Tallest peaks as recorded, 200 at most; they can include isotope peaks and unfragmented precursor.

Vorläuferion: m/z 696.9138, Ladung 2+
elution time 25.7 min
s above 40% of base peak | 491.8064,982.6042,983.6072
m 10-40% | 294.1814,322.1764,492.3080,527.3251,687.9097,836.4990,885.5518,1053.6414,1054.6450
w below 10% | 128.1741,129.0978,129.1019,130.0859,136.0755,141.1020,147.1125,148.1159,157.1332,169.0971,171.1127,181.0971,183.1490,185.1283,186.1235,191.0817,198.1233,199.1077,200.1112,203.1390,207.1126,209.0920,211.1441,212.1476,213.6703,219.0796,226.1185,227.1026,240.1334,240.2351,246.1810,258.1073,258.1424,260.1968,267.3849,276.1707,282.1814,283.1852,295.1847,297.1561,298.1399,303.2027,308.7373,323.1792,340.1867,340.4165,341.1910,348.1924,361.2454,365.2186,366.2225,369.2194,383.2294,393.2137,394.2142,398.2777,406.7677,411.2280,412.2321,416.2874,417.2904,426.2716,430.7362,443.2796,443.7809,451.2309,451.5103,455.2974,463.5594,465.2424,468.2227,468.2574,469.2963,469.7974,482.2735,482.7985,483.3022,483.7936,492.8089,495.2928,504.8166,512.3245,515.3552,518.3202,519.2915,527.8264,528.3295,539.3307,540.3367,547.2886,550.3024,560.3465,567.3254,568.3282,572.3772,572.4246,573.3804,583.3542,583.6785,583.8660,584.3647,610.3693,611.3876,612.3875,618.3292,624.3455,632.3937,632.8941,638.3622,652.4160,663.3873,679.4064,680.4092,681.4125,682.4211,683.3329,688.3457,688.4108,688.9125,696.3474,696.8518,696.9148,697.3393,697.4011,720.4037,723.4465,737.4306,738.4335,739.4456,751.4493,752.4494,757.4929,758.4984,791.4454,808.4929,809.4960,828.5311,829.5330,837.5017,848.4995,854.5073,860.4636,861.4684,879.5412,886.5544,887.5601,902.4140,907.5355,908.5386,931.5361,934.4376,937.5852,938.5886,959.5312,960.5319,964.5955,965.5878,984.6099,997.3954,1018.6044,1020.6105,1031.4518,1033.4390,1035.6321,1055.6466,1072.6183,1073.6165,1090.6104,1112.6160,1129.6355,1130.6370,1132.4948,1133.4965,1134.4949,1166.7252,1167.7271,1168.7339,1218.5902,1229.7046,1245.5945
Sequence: EPIAPGAK[Carbamidomethyl]GVIGVK - moderate, 75%
Peak assignments: y1-H2O (129.1019), y1-NH3 (130.0859), int(AP-CO) (141.1020), y1 (147.1125), y1 13C (148.1159), int(IA-CO) (157.1332), int(AP) (169.0971), int(IG) (171.1127), int(PI-CO) (183.1490), int(IA) (185.1283), a2 (199.1077), a2 13C (200.1112), b2-H2O (209.0920), int(PI) (211.1441), int(PI) 13C (212.1476), int(APG) (226.1185), b2 (227.1026), y2 (246.1810), int(PIA) (282.1814), int(PIA) 13C (283.1852), int(APGA) (297.1561), y3 (303.2027), b3-H2O (322.1764), b3-H2O 13C (323.1792), b3 (340.1867), b3 13C (341.1910), a4 (383.2294), b4-H2O (393.2137), b4-H2O 13C (394.2142), y4-H2O (398.2777), b4 (411.2280), b4 13C (412.2321), y4 (416.2874), y4 13C (417.2904), b9-H2O²⁺ (430.7362), y9²⁺ (443.2796), y9²⁺ 13C (443.7809), int(K[Carbamidomethyl]GVI) (455.2974), int(PGAK[Carbamidomethyl]G) (468.2574), y10²⁺ (491.8064), y10²⁺ 13C (492.3080), y10²⁺ 13C2 (492.8089), y5 (515.3552), y11²⁺ (527.3251), y11²⁺ 13C (527.8264), y11²⁺ 13C2 (528.3295), b6-H2O (547.2886), int(PGAK[Carbamidomethyl]GV) (567.3254), int(PGAK[Carbamidomethyl]GV) 13C (568.3282), y6 (572.3772), y6 13C (573.3804), y12²⁺ (583.8660), y12²⁺ 13C (584.3647), b7-H2O (618.3292), y13²⁺ (632.3937), y13²⁺ 13C (632.8941), precursor-H2O²⁺ (687.9097), precursor-H2O²⁺ 13C (688.4108), precursor-H2O²⁺ 13C2 (688.9125), precursor²⁺ (696.9148), y7 (757.4929), y7 13C (758.4984), y8 (828.5311), y8 13C (829.5330), b9-H2O (860.4636), b9-H2O 13C (861.4684), y9 (885.5518), y9 13C (886.5544), y9 13C2 (887.5601), b10-H2O (959.5312), b10-H2O 13C (960.5319), y10 (982.6042), y10 13C (983.6072), y10 13C2 (984.6099), y11 (1053.6414), y11 13C (1054.6450), y11 13C2 (1055.6466), b11-H2O (1072.6183), b11-H2O 13C (1073.6165), b12-H2O (1129.6355), b12-H2O 13C (1130.6370), y12 (1166.7252), y12 13C (1167.7271), y12 13C2 (1168.7339)

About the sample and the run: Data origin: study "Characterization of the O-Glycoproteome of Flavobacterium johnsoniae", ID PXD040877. Sample origin: Flavobacterium johnsoniae UW101. Conditions of this sample: strain: UW101; extract: SDS-PAGE gel bands, trypsin digest. Enzymatic digestion was performed using trypsin. Spectrometer: Orbitrap Fusion Lumos.